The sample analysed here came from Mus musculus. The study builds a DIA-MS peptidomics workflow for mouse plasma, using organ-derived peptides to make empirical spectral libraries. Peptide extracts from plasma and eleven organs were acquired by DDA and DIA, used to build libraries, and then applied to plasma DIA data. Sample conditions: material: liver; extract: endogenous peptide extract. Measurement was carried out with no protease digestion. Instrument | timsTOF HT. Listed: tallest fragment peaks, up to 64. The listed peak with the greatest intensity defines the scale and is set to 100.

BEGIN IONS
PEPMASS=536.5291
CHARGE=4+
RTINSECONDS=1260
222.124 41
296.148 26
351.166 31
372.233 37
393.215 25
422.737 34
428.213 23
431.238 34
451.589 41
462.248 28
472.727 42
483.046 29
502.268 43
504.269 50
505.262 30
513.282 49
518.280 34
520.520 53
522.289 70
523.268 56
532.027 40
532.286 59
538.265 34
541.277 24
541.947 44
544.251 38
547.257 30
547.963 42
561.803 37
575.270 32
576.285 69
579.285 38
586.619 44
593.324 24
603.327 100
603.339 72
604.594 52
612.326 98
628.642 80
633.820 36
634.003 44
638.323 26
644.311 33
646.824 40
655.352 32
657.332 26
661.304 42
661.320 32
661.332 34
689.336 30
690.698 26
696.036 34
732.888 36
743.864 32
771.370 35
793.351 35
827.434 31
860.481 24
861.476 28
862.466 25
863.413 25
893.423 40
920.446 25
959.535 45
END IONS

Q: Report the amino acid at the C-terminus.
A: K = lysine.

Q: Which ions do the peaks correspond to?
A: 393.215 = internal KTY, 504.269 = y4, 532.027 = parent-H2O⁴⁺, 561.803 = y9²⁺, 603.327 = y10-H2O²⁺, 603.339 = y5, 612.326 = y10²⁺, 628.642 = b17³⁺, 661.320 = b7, 696.036 = y18³⁺, 732.888 = y12-H2O²⁺, 860.481 = y7, 920.446 = b9, 959.535 = y8

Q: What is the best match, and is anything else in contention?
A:
1. GTSKESAMKTYVEKVDELK - 99%

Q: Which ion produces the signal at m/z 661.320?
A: Ion b7 is the peak at m/z 661.320: the first 7 residues (GTSKESA), charge 1+.

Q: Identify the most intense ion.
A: Peak at m/z 603.327, assigned y10-H2O²⁺: the last 10 residues (TYVEKVDELK), charge 2+ after loss of water.

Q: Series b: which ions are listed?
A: b7, b9 and b17.